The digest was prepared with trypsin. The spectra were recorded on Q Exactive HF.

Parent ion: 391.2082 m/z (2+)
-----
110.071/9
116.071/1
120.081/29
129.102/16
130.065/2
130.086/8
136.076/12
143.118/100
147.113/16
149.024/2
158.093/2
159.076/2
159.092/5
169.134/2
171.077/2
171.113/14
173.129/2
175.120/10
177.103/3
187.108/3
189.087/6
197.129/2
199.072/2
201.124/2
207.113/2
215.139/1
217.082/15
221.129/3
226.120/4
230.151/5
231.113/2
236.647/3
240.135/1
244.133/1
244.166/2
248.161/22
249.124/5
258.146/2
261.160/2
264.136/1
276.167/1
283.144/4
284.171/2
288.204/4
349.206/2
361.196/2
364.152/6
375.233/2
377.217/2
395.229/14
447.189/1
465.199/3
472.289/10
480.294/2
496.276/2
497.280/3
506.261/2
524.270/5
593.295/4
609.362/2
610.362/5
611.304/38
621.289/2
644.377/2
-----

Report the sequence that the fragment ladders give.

Neutral precursor mass: 780.402 Da, from m/z 391.2082 at charge 2+.

y ions, from the C-terminus, starting at water plus a proton (19.018):
y1 147.113: +128.095 = K
y2 248.161: +101.048 = T
y3 395.229: +147.068 = F
y4 524.270: +129.041 = E
y5 611.304: +87.034 = S
Delta mass, final y ion to intact peptide (MH+): 170.11 = possibly A + V, or G + L/I (order not shown)

b fragments, read from the N-terminus, starting with one proton (1.007):
b2 171.113: +170.106 = possibly A + V, or G + L/I (order not shown)
b3 258.146: +87.033 = S

Putting the steps together: (170.106 Da)SEFTK. This is not a full sequence.

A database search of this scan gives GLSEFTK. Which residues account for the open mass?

Gap 170.106 -> GL (170.106)
The whole peptide comes to 780.402 Da, against 780.402 measured.

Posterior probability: 0.99
Interpreted peaks:
Imm-F	120.081
y1-H2O	129.102
y1-NH3	130.086
a2	143.118
y1	147.113
b2	171.113
int. LS-CO	173.129
int. SE-CO	189.087
int. SE-H2O	199.072
int. LS	201.124
int. SE	217.082
int. FT-CO	221.129
a3	230.151
int. FT-H2O	231.113
b3-H2O	240.135
y2	248.161
int. FT	249.124
b3	258.146
int. SEF	364.152
y3-H2O	377.217
y3	395.229
int. SEFT	465.199
y4-H2O	506.261
y4	524.270
y5-H2O	593.295
y5	611.304